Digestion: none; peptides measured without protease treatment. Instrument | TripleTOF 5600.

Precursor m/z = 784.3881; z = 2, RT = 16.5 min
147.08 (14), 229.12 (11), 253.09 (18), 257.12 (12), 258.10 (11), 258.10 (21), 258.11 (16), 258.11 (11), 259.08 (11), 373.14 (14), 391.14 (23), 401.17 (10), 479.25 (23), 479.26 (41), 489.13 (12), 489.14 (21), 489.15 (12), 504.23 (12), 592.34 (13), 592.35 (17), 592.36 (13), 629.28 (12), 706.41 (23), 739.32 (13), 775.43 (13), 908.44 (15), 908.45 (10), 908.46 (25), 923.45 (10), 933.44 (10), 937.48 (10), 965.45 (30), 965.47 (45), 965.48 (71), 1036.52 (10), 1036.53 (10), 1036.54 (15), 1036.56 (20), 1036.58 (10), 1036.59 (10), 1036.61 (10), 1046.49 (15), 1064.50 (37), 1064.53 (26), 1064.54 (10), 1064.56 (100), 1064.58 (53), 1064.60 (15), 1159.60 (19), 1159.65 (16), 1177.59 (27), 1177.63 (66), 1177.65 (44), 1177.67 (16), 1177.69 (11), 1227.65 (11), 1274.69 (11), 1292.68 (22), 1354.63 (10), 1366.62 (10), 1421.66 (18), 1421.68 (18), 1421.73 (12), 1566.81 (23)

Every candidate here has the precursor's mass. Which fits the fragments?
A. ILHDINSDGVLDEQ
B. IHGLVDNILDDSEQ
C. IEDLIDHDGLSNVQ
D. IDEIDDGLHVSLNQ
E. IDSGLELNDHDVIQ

ILHDINSDGVLDEQ, option A.

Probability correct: 99%
Fragment ions: 1177.63 (b11), 965.47 (b9), 479.26 (b4), 391.14 (y3), 1159.60 (b11-H2O), 1421.68 (b13), 258.11 (y2-H2O), 1036.54 (a10), 373.14 (y3-H2O), 147.08 (y1), 592.34 (b5), 504.23 (y4), 1064.54 (b10), 937.48 (a9), 908.45 (b8)